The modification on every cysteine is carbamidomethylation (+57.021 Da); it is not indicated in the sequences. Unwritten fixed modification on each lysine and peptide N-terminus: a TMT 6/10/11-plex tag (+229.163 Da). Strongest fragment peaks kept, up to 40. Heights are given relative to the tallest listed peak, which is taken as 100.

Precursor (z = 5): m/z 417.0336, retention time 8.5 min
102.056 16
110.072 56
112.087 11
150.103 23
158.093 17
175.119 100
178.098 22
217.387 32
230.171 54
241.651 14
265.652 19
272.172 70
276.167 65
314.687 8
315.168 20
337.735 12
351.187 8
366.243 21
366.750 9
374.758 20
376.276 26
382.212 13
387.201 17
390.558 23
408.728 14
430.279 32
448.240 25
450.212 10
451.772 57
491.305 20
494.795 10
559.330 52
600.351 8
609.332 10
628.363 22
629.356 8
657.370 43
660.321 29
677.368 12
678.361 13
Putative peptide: SKGQENDHVHDK
Estimated confidence: 99%
Modifications: only the fixed ones
Monoisotopic mass: 2080.1270 Da
Error: +2.2 ppm
Cleavages seen: 8 of 11
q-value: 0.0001
Protein match: Peptidyl-prolyl cis-trans isomerase G (Ppig, O55035)
Taxon: Rattus norvegicus
Order not fixed by the main ion series: S1-K2, N6-D7, H8-V9
Labelled peaks:
102.056  imm(E)
110.072  imm(H)
230.171  whole tag
314.687  y3++
337.735  b2++
366.243  b3++
376.276  y1
430.279  b4++
491.305  y2
494.795  b5++
609.332  b7++
628.363  y3

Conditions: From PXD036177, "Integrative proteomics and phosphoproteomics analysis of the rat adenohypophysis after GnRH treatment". Sample from Rattus norvegicus. Experimental condition: material: adenohypophysis; multiplexed conditions: negative control and GnRH (gonadorelin) treated. Enzyme: trypsin. MS instrument: Q Exactive HF | fragmentation: HCD.